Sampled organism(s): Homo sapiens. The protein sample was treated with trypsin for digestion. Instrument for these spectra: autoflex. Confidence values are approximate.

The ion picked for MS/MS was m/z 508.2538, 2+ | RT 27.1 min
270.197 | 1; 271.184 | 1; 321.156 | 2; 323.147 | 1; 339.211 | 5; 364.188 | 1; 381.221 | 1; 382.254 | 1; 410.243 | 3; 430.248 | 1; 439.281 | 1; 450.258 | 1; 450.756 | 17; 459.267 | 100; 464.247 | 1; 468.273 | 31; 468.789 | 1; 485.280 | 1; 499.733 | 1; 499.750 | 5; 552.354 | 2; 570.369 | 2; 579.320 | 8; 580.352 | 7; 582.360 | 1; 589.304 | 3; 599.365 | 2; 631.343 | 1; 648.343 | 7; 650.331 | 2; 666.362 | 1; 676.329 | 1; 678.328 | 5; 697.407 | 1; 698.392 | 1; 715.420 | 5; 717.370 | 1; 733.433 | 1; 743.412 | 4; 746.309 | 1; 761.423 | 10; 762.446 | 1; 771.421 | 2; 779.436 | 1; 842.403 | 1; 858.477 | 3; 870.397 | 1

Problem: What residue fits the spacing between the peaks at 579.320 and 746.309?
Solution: Gap of 166.989 observed, consistent with residue mass 166.998 for serine (S) with phosphorylation.

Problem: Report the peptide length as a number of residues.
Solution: Length: 8 residues.

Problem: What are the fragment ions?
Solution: {"y5": 579.320, "y6 +S[+79.9663]": 746.309, "b2 +RL": 270.197, "b6": 678.328, "y2-NH3": 321.156, "y6-H3PO4": 648.343, "y7-H3PO4": 761.423, "y7-H3PO4²⁺": 381.221, "b3-H3PO4": 339.211, "b6-H3PO4": 580.352, "b7-H3PO4": 743.412, "p-H3PO4²⁺": 459.267, "p-NH3²⁺": 499.750}

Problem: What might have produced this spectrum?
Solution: RLS[+79.9663]AGLYR
Conf.: confident, 99%
Runners-up: nothing close

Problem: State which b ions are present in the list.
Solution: b2 and b6.

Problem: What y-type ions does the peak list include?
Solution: y5 and y6.

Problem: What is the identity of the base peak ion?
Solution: m/z 459.267: p-H3PO4²⁺, the whole peptide after loss of phosphoric acid.